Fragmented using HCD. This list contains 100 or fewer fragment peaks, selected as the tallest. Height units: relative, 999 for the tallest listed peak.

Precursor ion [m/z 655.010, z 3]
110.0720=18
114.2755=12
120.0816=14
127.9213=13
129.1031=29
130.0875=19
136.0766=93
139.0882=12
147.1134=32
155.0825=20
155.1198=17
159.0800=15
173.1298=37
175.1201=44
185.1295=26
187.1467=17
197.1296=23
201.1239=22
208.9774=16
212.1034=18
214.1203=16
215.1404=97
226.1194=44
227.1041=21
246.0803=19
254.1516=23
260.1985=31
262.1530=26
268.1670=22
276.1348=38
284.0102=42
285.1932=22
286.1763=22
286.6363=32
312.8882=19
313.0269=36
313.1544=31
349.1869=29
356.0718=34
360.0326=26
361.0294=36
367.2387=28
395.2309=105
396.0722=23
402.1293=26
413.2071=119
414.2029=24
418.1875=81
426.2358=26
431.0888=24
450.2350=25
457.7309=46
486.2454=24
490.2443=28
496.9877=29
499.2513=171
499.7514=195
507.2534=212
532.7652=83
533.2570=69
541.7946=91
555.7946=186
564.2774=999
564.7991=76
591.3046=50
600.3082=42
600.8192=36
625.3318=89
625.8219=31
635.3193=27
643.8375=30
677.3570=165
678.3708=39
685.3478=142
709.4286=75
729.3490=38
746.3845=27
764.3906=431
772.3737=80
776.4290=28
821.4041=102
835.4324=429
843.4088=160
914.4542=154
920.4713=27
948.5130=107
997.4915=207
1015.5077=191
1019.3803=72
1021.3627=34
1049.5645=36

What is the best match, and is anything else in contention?
1. RNM(ox)PGLSAATLASLGGTSSR	secure, 99%

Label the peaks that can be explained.
175.1201  y1
262.1530  y2
349.1869  y3
450.2350  y4
507.2534  y5
564.2774  y6
677.3570  y7
764.3906  y8
835.4324  y9
948.5130  y10
1049.5645  y11
418.1875  b3
286.6363  b5²⁺
685.3478  b6
772.3737  b7
843.4088  b8
914.4542  b9
457.7309  b9²⁺
1015.5077  b10
564.7991  b11²⁺
600.3082  b12²⁺
643.8375  b13²⁺
746.3845  y8-H2O
413.2071  b8-H2O²⁺
997.4915  b10-H2O
499.2513  b10-H2O²⁺
555.7946  b11-H2O²⁺
591.3046  b12-H2O²⁺
635.3193  b13-NH3²⁺
155.0825  int. PG
173.1298  int. LS-CO
185.1295  int. LA
187.1467  int. TL-CO
197.1296  int. TL-H2O
201.1239  int. LS
215.1404  int. TL
268.1670  int. PGL
286.1763  int. ATL
426.2358  int. PGLSA
499.7514  b10-H2O²⁺ 13C

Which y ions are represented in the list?
y1, y2, y3, y4, y5, y6, y7, y8, y9, y10 and y11.

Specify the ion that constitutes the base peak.
At m/z 564.2774: y6, corresponding to the last 6 residues (GGTSSR), charge 1+.